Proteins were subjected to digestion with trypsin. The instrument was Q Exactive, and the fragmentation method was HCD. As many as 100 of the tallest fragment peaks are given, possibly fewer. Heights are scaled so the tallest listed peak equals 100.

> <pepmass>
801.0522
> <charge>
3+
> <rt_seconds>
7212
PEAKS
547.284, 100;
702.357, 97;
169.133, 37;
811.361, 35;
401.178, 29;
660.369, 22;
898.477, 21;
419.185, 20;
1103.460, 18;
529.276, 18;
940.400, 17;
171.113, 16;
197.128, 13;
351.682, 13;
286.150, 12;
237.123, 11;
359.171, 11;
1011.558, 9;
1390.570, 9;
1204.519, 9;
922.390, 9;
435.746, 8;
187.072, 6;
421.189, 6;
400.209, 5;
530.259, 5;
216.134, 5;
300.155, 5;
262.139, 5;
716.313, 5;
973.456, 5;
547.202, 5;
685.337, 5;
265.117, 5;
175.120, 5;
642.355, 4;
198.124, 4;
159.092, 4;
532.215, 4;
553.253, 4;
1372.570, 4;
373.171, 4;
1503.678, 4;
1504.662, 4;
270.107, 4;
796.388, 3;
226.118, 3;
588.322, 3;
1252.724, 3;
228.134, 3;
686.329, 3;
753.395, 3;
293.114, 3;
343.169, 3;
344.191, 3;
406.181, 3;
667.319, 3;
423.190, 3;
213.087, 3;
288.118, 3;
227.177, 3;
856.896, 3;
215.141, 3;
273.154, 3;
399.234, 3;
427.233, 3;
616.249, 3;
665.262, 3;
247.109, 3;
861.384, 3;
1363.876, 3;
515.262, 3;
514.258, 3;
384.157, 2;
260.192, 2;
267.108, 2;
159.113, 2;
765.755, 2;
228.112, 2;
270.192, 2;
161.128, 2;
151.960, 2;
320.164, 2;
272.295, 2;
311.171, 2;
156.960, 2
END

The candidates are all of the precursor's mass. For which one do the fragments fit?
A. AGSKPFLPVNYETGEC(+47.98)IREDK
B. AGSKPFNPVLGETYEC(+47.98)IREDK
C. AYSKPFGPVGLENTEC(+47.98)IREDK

Answer: B
b and y ion matches: 10 for A, 17 for B and 6 for C.

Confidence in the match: fairly confident
Ions assigned: {"int PV-CO": 169.13, "int LG": 171.11, "int GE": 187.07, "int PV": 197.13, "int SK-H2O": 198.12, "int SK": 216.13, "int TY-CO": 237.12, "int TY-H2O": 247.11, "y2": 262.14, "int TY": 265.12, "int GET-H2O": 270.11, "int IR": 270.19, "int GSK": 273.15, "b6-NH3^2": 286.15, "int GET": 288.12, "int YE": 293.11, "int LGE": 300.16, "int NPV": 311.17, "b7-NH3^2": 343.17, "b4": 344.19, "b7^2": 351.68, "int PFN": 359.17, "y3-H2O": 373.17, "int IRE": 399.23, "b8^2": 400.21, "int RED": 401.18, "y6^2": 406.18, "int C(+47.98)IR": 421.19, "int IRED": 514.26, "y4-H2O": 529.28, "y4-NH3": 530.26, "y4": 547.28, "b6": 588.32, "y5-H2O": 642.36, "y5": 660.37, "b7-NH3": 685.34, "b7": 702.36, "y6": 811.36, "b9": 898.48, "y7-H2O": 922.39, "y7": 940.40, "b10": 1011.56, "y8": 1103.46, "y9": 1204.52, "y11-H2O": 1372.57, "y11": 1390.57, "y12": 1503.68}